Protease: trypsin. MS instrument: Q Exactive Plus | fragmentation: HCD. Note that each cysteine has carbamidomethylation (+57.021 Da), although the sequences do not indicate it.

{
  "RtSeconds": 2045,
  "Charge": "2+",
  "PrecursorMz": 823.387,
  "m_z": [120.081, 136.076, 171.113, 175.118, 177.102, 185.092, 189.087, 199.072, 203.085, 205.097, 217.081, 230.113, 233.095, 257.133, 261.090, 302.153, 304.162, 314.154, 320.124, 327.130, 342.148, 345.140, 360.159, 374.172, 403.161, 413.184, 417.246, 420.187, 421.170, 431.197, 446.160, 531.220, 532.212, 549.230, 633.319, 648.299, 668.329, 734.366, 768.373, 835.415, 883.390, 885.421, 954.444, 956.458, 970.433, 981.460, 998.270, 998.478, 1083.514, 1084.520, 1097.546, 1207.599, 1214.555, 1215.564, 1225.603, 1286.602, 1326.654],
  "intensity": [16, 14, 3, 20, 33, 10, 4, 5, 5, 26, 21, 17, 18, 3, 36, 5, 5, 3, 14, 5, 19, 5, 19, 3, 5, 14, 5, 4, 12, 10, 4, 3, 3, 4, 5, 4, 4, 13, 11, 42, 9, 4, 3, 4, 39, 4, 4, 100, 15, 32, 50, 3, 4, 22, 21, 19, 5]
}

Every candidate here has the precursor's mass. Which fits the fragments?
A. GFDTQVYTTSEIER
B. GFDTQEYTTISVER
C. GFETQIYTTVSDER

A - GFDTQVYTTSEIER.

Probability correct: 99%
Matched peaks: {"y1": 175.118, "y2": 304.162, "y3": 417.246, "y5": 633.319, "y6": 734.366, "y7": 835.415, "y8": 998.478, "y9": 1097.546, "y10": 1225.603, "y11": 1326.654, "b2": 205.097, "b3": 320.124, "b4": 421.170, "b5": 549.230, "b6": 648.299, "y8-NH3": 981.460, "y10-H2O": 1207.599, "b4-H2O": 403.161, "b5-H2O": 531.220, "a2": 177.102, "internal-TS": 189.087, "internal-DT-H2O": 199.072, "internal-DT": 217.081, "internal-TQ": 230.113, "internal-DTQ-H2O": 327.130, "internal-DTQ": 345.140, "imm F": 120.081, "imm Y": 136.076}